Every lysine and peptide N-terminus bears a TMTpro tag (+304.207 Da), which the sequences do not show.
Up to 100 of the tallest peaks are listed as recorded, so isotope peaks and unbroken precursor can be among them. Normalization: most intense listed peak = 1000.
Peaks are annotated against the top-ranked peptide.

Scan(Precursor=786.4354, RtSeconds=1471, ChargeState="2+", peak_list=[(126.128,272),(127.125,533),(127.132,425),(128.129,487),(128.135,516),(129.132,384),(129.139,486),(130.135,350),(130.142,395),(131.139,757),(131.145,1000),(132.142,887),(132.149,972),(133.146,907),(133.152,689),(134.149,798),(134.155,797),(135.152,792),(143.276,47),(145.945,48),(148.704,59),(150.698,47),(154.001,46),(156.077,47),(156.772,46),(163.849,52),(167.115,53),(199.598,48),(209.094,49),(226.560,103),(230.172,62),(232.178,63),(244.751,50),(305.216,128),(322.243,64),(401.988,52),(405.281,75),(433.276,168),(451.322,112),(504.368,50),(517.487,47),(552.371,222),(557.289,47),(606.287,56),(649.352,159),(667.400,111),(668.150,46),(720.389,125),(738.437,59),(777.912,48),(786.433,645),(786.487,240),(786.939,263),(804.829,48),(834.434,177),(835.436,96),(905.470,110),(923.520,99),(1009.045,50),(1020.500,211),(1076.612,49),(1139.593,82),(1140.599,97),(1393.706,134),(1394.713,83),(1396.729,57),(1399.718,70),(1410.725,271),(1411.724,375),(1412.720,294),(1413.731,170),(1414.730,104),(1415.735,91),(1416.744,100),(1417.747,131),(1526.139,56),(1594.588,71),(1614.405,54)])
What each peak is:
451.32,y1 +K
552.37,y2 +T
667.40,y3 +D
738.44,y4 +A
923.52,y6 +AN
1139.59,y8 +SE
433.28,b1 +Q
649.35,b3 +SE
720.39,b4 +A
834.43,b5 +N
905.47,b6 +A
1020.50,b7 +D
405.28,a1
786.43,p^2
305.22,cleaved tag
126.13,reporter
127.13,reporter
127.13,reporter
128.13,reporter
128.14,reporter
129.13,reporter
129.14,reporter
130.14,reporter
130.14,reporter
131.14,reporter
131.15,reporter
132.14,reporter
132.15,reporter
133.15,reporter
133.15,reporter
134.15,reporter
134.16,reporter
135.15,reporter
786.94,p^2 iso1
835.44,b5 iso1
1140.60,y8 iso1
Possible peptides:
#1 QSEANADTK (0.99)
Modifications: only the fixed ones
Elemental formula: C53[13C]14H112N14[15N]4O24
Intensity explained: 80%
Backbone bonds with an ion: 7 of 8
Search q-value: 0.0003
Protein match: Sodium leak channel NALCN (Nalcn, Q8BXR5)
Residues: 616-624
Measured neutral mass: 1570.856 Da

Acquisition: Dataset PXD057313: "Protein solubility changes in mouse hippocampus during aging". This sample is of Mus musculus origin. Experimental condition: run type: fraction series; material: hippocampus; fraction: 27. Protein cleavage by trypsin. Recorded with HCD fragmentation (instrument: Orbitrap Exploris 480).